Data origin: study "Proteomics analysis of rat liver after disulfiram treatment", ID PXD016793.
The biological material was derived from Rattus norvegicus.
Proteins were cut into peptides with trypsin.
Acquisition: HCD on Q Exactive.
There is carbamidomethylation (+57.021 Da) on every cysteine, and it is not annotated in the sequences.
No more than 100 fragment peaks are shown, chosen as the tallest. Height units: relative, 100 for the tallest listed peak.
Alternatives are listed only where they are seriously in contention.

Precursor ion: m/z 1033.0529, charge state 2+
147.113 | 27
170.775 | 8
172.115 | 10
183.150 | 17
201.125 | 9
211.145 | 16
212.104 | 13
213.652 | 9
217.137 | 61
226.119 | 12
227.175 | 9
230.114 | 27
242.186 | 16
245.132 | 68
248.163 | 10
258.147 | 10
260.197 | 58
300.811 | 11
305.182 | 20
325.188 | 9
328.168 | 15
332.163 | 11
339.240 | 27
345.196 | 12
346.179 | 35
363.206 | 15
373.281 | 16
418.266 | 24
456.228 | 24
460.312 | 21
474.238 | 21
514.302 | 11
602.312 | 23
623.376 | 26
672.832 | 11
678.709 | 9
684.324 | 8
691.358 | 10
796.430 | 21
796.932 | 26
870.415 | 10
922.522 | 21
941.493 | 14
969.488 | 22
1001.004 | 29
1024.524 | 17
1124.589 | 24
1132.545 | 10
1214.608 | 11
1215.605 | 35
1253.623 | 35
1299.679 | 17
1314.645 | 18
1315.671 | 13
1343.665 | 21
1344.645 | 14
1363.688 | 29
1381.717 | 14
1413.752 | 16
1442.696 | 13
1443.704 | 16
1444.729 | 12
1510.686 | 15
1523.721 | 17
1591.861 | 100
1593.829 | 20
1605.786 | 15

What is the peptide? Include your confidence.
MLTQPLKESDAEVYSIIK, high

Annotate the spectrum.
- y1, 147.113
- y2, 260.197
- y3, 373.281
- y4, 460.312
- y5, 623.376
- y8, 922.522
- y10, 1124.589
- y11, 1253.623
- y12, 1381.717
- y12(2+), 691.358
- y14, 1591.861
- y14(2+), 796.430
- b2, 245.132
- b3, 346.179
- b4, 474.238
- b11, 1214.608
- b12, 1343.665
- b14, 1605.786
- y2-18, 242.186
- b3-18, 328.168
- b4-18, 456.228
- a2, 217.137
- parent-17(2+), 1024.524
- internal PL-28, 183.150
- internal SI, 201.125
- internal PL, 211.145
- internal TQ-18, 212.104
- internal QP, 226.119
- internal II, 227.175
- internal TQ, 230.114
- internal KE, 258.147
- internal PLK, 339.240
- y14(2+) M+1, 796.932

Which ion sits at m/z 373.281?
m/z 373.281 represents y3, namely the last 3 residues (IIK), charge 1+.

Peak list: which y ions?
y1, y2, y3, y4, y5, y8, y10, y11, y12 and y14.

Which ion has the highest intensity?
It is y14 at m/z 1591.861: the last 14 residues (PLKESDAEVYSIIK), charge 1+.